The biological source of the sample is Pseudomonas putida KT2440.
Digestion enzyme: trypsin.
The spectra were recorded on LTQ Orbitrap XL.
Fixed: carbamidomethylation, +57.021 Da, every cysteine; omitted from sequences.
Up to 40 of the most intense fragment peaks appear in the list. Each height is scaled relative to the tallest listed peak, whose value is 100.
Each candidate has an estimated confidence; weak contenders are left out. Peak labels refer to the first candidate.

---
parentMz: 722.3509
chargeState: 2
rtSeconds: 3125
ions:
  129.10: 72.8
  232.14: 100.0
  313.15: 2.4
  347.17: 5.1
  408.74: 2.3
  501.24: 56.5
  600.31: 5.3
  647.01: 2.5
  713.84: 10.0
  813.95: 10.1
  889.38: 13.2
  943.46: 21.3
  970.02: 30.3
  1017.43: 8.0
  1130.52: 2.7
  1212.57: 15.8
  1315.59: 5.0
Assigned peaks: 232.14 (y2); 713.84 (precursor-NH3++); 1017.43 (y9); 1130.52 (y10); 1212.57 (b11); 1315.59 (y12)
Match: KGQLECEVPGNGR - 90%
Modified residues: only the fixed ones
Theoretical neutral mass: 1442.6936 Da
Precursor mass error: -4.4 ppm
Stretches of unproven order: G2-Q3, E5-N11, G12-R13